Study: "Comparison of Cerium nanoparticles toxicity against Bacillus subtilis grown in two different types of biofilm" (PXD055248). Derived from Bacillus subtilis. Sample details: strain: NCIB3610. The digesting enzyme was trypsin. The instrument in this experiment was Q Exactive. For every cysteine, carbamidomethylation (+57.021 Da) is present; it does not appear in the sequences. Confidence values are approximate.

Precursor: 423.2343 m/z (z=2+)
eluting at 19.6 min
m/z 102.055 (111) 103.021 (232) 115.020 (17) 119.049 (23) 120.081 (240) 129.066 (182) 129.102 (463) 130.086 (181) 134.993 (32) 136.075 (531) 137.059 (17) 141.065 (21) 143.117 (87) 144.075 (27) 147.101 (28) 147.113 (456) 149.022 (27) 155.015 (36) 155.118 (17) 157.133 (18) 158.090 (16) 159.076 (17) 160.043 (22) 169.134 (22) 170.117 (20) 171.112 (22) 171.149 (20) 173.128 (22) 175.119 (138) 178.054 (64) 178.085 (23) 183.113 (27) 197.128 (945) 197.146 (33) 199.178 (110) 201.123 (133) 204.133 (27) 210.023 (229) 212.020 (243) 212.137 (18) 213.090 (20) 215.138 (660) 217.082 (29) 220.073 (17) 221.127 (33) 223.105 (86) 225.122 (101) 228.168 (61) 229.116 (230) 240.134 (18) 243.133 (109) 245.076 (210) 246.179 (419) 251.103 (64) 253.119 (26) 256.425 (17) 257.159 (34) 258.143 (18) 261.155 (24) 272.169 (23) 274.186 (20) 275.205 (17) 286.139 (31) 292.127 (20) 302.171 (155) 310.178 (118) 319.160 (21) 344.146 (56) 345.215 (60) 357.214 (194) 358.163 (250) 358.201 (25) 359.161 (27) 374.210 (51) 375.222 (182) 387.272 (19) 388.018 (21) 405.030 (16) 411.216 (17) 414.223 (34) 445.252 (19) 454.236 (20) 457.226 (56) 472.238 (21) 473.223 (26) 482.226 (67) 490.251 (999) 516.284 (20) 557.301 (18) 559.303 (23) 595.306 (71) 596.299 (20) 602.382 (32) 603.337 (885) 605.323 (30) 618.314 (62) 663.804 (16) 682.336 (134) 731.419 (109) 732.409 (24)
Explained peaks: 147.11 is y1 +K, 246.18 is y2 +V, 375.22 is y3 +E, 490.25 is y4 +D, 603.34 is y5 +I, 302.17 is y5^2+, 243.13 is b2 +EI, 129.10 is y1-H2O, 130.09 is y1-NH3, 228.17 is y2-H2O, 357.21 is y3-H2O, 358.20 is y3-NH3, 472.24 is y4-H2O, 473.22 is y4-NH3, 225.12 is b2-H2O, 102.06 is a1, 215.14 is a2, 414.22 is precursor-H2O^2+, 201.12 is internal-ID-CO, 217.08 is internal-DE-CO, 229.12 is internal-ID, 245.08 is internal-DE, 344.15 is internal-DEV, 358.16 is internal-IDE, 457.23 is internal-IDEV
Ranked matches: {"EIIDEVK": "95%"}
Modifications: none
Molecular formula: C37H64N8O14
Theoretical neutral mass: 844.4542 Da
Bond coverage: 5 of 6
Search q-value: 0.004
From protein: NADPH dehydrogenase (namA, P54550)
Location: 199-205
Order not shown by the fragments: E1-I2